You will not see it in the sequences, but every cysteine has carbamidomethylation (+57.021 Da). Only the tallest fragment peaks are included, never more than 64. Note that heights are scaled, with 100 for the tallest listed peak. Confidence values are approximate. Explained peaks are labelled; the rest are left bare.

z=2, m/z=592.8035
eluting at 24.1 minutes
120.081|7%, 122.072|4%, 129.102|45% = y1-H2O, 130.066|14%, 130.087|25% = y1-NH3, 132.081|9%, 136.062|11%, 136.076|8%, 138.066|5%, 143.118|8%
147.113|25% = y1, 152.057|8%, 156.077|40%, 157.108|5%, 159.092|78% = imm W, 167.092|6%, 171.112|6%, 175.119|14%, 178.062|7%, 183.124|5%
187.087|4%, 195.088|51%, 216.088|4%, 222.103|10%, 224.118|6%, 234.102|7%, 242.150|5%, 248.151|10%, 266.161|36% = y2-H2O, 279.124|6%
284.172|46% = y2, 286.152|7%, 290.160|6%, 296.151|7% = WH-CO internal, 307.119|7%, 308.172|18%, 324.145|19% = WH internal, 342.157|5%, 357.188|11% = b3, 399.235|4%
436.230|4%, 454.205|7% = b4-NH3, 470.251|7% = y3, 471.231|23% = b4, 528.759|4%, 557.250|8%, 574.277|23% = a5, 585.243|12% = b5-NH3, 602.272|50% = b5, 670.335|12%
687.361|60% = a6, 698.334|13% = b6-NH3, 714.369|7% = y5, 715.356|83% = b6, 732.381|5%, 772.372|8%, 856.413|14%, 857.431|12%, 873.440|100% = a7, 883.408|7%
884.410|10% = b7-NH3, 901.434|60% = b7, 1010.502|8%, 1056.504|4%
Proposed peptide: RAENMLWHK [0.99]
Molecular formula: C52H81N17O13S; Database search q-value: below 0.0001; Protein: Aldehyde-alcohol dehydrogenase (adhE, B4EXR9); Protein positions: 447-455; Species: Proteus mirabilis; Observed mass: 1183.592 Da; Order not fixed by the main ion series: R1-E3

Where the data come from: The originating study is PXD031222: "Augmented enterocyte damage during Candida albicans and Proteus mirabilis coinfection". Organisms in this study: Candida albicans and Proteus mirabilis HI4320. Sample details: strain: HI4320; medium: KBM cell culture medium; treatment: none (unconditioned medium); time: 5 h. Proteins were digested with trypsin. MS/MS acquired on Q Exactive HF.